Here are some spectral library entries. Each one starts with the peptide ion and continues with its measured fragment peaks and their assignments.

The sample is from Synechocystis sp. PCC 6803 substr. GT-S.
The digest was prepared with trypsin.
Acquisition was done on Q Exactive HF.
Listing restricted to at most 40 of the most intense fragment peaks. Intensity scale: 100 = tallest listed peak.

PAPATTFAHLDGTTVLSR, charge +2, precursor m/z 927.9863
#1 843.943/100 <y16^2+>
#2 1098.591/26 <y10>
#3 733.421/18 <y7>
#4 1169.624/18 <y11>
#5 961.529/14 <y9>
#6 918.978/14 <prec-H2O^2+>
#7 1316.697/13 <y12>
#8 848.445/13 <y8>
#9 879.466/12 <y17^2+>
#10 1417.747/11 <y13>
#11 169.097/11 <b2>
#12 337.187/8 <b4>
#13 757.386/8 <b8>
#14 1122.543/7 <b11>
#15 905.950/7
#16 834.937/7 <y16-H2O^2+>
#17 1518.774/7 <y14>
#18 894.440/6 <b9>
#19 1007.528/6 <b10>
#20 759.893/6 <y14^2+>
#21 270.143/6 <internal PAT>
#22 252.133/5 <internal PAT-H2O>
#23 175.118/5 <y1>
#24 674.322/5
#25 521.275/4 <b6-H2O>
#26 589.296/4 <internal PATTFA>
#27 375.233/4 <y3>
#28 905.440/4
#29 686.351/4 <b7>
#30 438.235/4 <b5>
#31 1686.869/4 <y16>
#32 141.101/4 <a2>
#33 420.224/4 <b5-H2O>
#34 1361.664/4
#35 1589.808/4 <y15>
#36 262.150/4 <y2>
#37 920.470/4
#38 895.458/4
#39 668.344/4 <b7-H2O>
#40 1123.560/3
P(correct): 0.99

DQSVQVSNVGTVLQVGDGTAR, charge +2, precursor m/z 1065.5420
#1 1173.622/100 <y12>
#2 1473.763/82 <y15>
#3 576.273/56 <y6>
#4 916.484/46 <y9>
#5 412.182/41 <b4-H2O>
#6 1572.833/34 <y16>
#7 313.114/33 <b3-H2O>
#8 404.225/31 <y4>
#9 803.398/31 <y8>
#10 675.341/31 <y7>
#11 1701.889/30 <y17 isotope>
#12 957.464/28 <b9>
#13 1700.894/26 <y17>
#14 657.319/25 <b6>
#15 1272.688/24 <y13>
#16 244.092/24 <b2>
#17 1386.736/20 <y14>
#18 331.124/18 <b3>
#19 558.250/18 <b5>
#20 1015.551/17 <y10>
#21 315.165/13 <internal QSV>
#22 430.192/13 <b4>
#23 1116.595/13 <y11>
#24 639.309/11 <b6-H2O>
#25 1456.745/9 <y15-NH3>
#26 940.444/9 <b9-NH3>
#27 511.250/9
#28 1555.822/8
#29 540.238/8 <b5-H2O>
#30 1683.876/8 <y17-NH3>
#31 175.118/7 <y1>
#32 640.301/7
#33 939.452/7 <b9-H2O>
#34 999.478/7
#35 228.134/6 <internal VQ>
#36 297.155/6 <internal QSV-H2O>
#37 246.156/6 <y2>
#38 1196.588/6 <b12-H2O>
#39 528.276/6
#40 858.391/6 <b8>
P(correct): 0.99